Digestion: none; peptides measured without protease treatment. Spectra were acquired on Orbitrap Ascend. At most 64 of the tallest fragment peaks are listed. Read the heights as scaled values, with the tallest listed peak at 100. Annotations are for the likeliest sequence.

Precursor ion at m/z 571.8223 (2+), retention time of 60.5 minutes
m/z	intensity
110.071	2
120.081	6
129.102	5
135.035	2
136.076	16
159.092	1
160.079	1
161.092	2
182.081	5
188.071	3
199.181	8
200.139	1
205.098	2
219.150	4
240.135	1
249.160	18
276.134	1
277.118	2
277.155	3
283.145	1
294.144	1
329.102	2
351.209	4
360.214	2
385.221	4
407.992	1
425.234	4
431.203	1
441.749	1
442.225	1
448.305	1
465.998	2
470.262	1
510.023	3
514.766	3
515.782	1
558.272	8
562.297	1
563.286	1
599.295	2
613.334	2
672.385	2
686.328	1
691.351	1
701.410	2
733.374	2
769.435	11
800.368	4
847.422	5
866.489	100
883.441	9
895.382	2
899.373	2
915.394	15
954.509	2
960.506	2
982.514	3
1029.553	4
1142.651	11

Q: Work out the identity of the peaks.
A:
294.144 → y2
431.203 → y3
672.385 → y5
769.435 → y6
385.221 → y6++
866.489 → y7
1029.553 → y8
277.155 → b2
276.134 → y2-H2O
277.118 → y2-NH3
425.234 → y7-NH3++
249.160 → a2
701.410 → int PPKLHQ
110.071 → imm(H)
120.081 → imm(F)
136.076 → imm(Y)

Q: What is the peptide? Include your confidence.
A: IYPPKLHQF (confidence 99%)

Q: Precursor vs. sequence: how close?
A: Using the theoretical m/z of 571.8215, one obtains an error of +1.4 ppm.

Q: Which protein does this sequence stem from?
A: G1/S-specific cyclin-E1 (CCNE1, P24864), residues 205 to 213.

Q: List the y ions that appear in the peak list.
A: y2, y3, y5, y6, y7 and y8.